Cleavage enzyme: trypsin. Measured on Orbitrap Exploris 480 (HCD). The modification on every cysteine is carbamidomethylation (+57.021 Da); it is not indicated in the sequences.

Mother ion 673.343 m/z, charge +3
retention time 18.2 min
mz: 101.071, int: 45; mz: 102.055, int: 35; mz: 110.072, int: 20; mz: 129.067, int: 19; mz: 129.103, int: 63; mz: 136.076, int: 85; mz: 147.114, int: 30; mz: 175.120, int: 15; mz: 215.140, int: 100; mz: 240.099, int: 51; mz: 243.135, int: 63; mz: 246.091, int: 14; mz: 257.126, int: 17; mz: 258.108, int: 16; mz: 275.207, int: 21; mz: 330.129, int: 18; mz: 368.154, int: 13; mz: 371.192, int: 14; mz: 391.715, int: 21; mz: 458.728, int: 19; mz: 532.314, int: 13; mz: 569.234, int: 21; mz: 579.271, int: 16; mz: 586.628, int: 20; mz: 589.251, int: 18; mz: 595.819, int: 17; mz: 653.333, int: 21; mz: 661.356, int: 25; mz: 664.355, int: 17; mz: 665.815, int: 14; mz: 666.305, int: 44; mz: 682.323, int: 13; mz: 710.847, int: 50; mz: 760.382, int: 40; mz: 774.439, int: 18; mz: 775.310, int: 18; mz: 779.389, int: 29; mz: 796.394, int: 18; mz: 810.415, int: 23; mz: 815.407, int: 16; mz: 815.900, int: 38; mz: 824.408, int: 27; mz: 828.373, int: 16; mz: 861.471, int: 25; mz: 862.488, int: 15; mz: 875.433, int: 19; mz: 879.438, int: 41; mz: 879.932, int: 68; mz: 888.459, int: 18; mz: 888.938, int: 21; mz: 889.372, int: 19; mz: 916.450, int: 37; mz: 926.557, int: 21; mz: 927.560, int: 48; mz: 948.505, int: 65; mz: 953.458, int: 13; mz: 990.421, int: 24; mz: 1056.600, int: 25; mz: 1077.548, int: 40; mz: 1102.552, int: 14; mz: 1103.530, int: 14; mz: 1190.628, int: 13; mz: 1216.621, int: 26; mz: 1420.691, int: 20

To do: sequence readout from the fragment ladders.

The uncharged mass of the precursor at m/z 673.343 (3+) is 2017.007 Da.

y ladder (C-terminus first), start = water + proton (19.018):
y1 147.114: +128.096 = K
y2 275.207: +128.093 = K
y4 532.314: +257.107 = a mass that would fit A + W, or E + Q
y5 661.356: +129.042 = E
y6 774.439: +113.083 = L/I
y7 861.471: +87.032 = S
y8 948.505: +87.034 = S
y9 1077.548: +129.043 = E
y10 1190.628: +113.080 = L/I
y12 1420.691: +230.063 = tentatively D + D
Last y -> MH+ (whole peptide): 597.32 = a stretch of undetermined residues

Series: b; read from: N-terminus; start: a proton (1.007):
b2 243.135: +242.128 = a mass that would fit E + L/I, or K + N
b3 371.192: +128.057 = Q
b ion 828.373: +457.181 = a stretch of undetermined residues

From b 371.192, y 1420.691 and the neutral mass: 227.14 = a mass that would fit A + R, or L/I + N, or Q + V

Putting the steps together: <242.128>Q<227.14><230.063>LESSLE<257.107>KK. This is not a full sequence. Mass does not tell L from I, so L stands for either.

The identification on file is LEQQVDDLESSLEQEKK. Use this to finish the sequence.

LE accounts for the 242.128 gap (calc. 242.127).
QV accounts for the 227.14 gap (calc. 227.127).
DD accounts for the 230.063 gap (calc. 230.054).
QE accounts for the 257.107 gap (calc. 257.101).
Its calculated mass is 2016.985 Da, and the precursor gives 2017.007.

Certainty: 90%
Annotation:
mz,ion
101.071,imm. Q
102.055,imm. E
129.103,y(1)-H2O+
147.114,y(1)+
215.140,a(2)+
240.099,internal EQ-H2O
243.135,b(2)+
257.126,internal QQ
258.108,internal EQ
275.207,y(2)+
330.129,internal VDD
371.192,b(3)+
532.314,y(4)+
595.819,y(10)++
653.333,y(11)++
661.356,y(5)+
710.847,y(12)++
760.382,y(13)++
774.439,y(6)+
815.407,y(14)-H2O++
815.900,y(14)-NH3++
824.408,y(14)++
828.373,b(7)+
861.471,y(7)+
879.438,y(15)-H2O++
879.932,y(15)-NH3++
948.505,y(8)+
1077.548,y(9)+
1190.628,y(10)+
1420.691,y(12)+